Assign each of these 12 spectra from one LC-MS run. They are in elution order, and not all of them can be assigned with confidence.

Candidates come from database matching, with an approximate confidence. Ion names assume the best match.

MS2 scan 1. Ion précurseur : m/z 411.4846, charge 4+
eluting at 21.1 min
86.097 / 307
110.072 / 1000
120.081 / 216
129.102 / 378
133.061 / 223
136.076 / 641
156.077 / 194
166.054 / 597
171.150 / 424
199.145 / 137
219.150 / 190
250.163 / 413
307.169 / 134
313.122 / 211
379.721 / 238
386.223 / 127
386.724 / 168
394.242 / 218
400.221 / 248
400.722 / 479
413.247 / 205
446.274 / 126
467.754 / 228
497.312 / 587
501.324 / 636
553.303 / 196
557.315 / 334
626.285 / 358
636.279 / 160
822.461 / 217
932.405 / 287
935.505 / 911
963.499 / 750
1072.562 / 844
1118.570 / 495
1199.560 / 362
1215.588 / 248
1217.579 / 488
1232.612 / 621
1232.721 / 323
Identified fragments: -
Best hit: unassigned

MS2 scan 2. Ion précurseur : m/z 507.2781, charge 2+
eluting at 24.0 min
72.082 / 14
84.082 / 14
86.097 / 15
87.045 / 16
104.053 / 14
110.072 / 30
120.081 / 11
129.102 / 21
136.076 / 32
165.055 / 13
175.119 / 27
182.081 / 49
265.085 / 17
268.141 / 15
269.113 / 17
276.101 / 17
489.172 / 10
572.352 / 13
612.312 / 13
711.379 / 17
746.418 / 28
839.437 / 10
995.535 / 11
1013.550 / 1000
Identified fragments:
175.119	y(1) +R
572.352	y(5)
746.418	y(7) +SS
268.141	b(2) +(pyro)-QR
612.312	b(6)
711.379	b(7) +V
839.437	b(8) +Q
1013.550	parent
72.082	immonium V
86.097	immonium L/I
Best hit: (pyro)-QRSSGLVQR
Estimated probability: 90%
Other contenders: none

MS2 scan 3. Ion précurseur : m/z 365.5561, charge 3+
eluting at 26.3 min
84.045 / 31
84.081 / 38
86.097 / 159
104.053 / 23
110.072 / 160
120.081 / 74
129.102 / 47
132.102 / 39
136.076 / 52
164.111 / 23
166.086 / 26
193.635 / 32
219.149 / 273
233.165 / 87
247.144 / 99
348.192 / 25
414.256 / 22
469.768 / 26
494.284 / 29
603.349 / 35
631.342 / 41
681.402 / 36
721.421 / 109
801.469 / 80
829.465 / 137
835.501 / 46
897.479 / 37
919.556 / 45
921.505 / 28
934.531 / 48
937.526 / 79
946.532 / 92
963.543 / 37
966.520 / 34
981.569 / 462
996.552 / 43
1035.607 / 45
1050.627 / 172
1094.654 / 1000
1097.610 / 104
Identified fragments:
132.102	y(1) +L
681.402	y(6)
414.256	b(3) +RRT
835.501	b(7)
494.284	b(4)-NH3
721.421	b(6)-NH3
946.532	b(8)-NH3
1094.654	parent
84.045	immonium Q-NH3
86.097	immonium L/I
Best hit: RRTPARPQL
Estimated probability: 80%
Other contenders: none

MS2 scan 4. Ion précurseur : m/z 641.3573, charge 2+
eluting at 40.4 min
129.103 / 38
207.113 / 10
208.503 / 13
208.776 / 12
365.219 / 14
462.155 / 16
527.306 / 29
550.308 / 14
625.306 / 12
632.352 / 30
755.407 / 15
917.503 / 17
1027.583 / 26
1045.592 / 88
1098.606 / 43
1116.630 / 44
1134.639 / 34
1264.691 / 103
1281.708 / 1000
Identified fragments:
365.219	y(3) +KAF
755.407	y(6) +DFK
527.306	b(4)
917.503	b(7) +DFK
1045.592	b(8) +K
1116.630	b(9) +A
625.306	b(5)-NH3
1027.583	b(8)-H2O
550.308	b(9)-NH3 2+
632.352	parent-H2O 2+
1281.708	parent
Best hit: RRVDDFKKAF
Estimated probability: 90%
Other contenders: none

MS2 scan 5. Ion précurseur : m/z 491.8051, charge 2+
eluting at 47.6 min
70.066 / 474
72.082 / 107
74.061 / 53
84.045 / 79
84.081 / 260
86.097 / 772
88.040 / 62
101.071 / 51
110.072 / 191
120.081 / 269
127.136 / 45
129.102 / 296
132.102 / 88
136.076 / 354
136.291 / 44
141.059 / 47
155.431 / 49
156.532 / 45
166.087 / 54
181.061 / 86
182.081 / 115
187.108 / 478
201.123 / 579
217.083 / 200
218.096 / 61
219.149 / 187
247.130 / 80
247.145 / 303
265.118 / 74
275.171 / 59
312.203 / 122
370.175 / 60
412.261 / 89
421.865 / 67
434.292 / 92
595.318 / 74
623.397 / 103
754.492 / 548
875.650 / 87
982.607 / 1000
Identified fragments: -
Best hit: unknown

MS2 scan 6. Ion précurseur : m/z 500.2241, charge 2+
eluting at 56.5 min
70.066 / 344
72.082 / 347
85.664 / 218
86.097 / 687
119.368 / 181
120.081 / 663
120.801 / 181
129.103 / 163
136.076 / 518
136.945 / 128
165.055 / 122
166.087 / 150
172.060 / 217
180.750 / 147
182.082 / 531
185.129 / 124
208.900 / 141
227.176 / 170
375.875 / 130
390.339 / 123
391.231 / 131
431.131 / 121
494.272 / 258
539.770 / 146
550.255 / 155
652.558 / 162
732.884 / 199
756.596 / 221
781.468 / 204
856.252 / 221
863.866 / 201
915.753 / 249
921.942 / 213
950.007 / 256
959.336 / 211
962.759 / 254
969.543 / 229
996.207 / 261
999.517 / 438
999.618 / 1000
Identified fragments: -
Best hit: unknown

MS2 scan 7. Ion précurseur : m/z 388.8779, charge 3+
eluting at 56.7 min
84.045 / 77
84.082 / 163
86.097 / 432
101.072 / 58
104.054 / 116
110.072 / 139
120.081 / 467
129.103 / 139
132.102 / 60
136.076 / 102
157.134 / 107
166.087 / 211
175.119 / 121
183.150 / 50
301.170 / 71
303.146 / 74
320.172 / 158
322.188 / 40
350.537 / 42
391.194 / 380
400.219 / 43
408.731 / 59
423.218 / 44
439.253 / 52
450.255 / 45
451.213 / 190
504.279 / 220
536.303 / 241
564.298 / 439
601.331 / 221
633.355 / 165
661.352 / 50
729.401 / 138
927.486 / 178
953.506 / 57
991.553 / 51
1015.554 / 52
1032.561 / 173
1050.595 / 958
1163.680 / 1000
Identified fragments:
175.119	y(1) +R
391.194	y(3) +SE
504.279	y(4) +L
601.331	y(5) +P
301.170	y(5) 2+
320.172	b(2) +YR
451.213	b(3) +M
564.298	b(4) +L
661.352	b(5) +P
303.146	b(2)-NH3
423.218	a(3)
536.303	a(4)
633.355	a(5)
84.045	immonium E-H2O
86.097	immonium L/I
104.054	immonium M
136.076	immonium Y
Best hit: YRMLPLSER
Estimated probability: 99%
Other contenders: none

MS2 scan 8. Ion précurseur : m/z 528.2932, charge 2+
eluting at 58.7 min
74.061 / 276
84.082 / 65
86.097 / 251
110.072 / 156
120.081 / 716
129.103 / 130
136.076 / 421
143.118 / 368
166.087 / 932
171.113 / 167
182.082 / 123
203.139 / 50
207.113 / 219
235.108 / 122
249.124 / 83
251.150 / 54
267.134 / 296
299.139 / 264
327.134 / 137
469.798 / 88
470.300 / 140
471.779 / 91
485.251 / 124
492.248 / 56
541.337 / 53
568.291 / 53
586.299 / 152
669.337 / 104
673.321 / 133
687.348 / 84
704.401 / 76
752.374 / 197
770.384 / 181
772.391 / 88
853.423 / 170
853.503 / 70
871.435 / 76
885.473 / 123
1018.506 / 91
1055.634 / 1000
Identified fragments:
182.082	y(1) +Y
673.321	y(5)
772.391	y(6) +V
885.473	y(7) +L
171.113	b(2) +AV
327.134	y(2)-H2O
143.118	a(2)
492.248	int. KAEY
84.082	immonium K-NH3
86.097	immonium L/I
136.076	immonium Y
Best hit: AVLVKAEYY
Estimated probability: 90%
Other contenders: none

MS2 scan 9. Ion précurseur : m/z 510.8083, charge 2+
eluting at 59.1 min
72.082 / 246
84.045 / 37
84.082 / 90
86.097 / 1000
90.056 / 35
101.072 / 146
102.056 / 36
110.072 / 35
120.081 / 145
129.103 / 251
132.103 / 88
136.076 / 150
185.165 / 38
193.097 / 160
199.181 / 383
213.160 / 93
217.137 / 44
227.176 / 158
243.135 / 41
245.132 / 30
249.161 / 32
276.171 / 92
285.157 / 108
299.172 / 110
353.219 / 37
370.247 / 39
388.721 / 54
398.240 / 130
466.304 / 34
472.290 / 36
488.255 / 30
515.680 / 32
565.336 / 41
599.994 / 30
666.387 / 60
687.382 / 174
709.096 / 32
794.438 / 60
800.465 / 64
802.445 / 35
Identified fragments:
90.056	y(1) +A
565.336	y(5)
666.387	y(6) +T
794.438	y(7) +Q
227.176	b(2) +IL
388.721	y(7)-H2O 2+
199.181	a(2)
276.171	int. FK
72.082	immonium V
84.045	immonium Q-NH3
84.082	immonium K-NH3
86.097	immonium L/I
101.072	immonium Q
120.081	immonium F
Best hit: ILQTFKTVA
Estimated probability: 65%
Other contenders: none

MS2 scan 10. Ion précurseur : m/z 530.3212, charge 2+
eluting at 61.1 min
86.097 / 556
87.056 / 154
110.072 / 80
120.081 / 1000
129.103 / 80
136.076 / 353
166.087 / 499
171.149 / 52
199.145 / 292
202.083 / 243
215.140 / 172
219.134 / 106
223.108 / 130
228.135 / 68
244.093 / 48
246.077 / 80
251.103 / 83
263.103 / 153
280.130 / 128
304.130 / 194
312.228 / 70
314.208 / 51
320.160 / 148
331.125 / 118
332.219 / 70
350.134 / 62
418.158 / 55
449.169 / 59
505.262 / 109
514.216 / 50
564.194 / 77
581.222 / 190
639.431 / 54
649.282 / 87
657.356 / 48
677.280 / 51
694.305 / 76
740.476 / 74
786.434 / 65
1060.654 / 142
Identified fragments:
166.087	y(1) +F
223.108	y(2) +G
320.160	y(3) +P
639.431	b(5)
740.476	b(6) +T
86.097	immonium L/I
120.081	immonium F
Best hit: KRLLQTPGF
Estimated probability: 65%
Other contenders: none

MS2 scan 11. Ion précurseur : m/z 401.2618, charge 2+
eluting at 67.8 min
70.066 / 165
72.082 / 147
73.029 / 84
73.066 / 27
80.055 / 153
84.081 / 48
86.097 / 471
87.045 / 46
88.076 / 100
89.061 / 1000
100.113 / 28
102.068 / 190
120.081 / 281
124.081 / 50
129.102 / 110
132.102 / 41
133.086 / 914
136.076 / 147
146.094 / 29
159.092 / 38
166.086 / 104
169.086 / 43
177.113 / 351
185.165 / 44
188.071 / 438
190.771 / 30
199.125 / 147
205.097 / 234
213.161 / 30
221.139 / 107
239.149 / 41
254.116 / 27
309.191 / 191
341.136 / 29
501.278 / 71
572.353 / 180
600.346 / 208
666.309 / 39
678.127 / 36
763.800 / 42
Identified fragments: -
Best hit: no peptide assigned

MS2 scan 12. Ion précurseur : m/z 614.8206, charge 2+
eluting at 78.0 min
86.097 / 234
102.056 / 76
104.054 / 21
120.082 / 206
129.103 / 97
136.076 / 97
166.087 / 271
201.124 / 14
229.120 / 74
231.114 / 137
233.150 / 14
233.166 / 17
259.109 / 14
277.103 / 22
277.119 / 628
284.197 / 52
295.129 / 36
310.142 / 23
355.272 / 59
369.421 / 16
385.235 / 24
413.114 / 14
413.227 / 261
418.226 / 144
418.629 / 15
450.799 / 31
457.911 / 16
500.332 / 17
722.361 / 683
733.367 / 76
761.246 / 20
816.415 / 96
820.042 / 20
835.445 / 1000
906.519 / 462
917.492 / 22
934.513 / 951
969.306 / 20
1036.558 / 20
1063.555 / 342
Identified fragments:
166.087	y(1) +F
295.129	y(2) +E
816.415	y(7)
413.227	b(3) +RQQ
722.361	b(6) +PPD
835.445	b(7) +L
418.226	b(7) 2+
934.513	b(8) +V
1063.555	b(9) +E
277.119	y(2)-H2O
917.492	b(8)-NH3
385.235	a(3)
906.519	a(8)
201.124	int. DL-CO
229.120	int. DL
310.142	int. PPD
86.097	immonium L/I
102.056	immonium E
120.082	immonium F
Best hit: RQQPPDLVEF
Estimated probability: 95%
Other contenders: none

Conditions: The sample material stems from Homo sapiens. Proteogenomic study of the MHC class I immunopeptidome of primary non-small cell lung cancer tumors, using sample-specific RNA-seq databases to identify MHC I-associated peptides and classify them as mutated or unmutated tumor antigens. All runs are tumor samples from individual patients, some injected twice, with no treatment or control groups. The peptides under study were measured in the absence of a protease digestion step. Mass spectrometer used: orbitrap.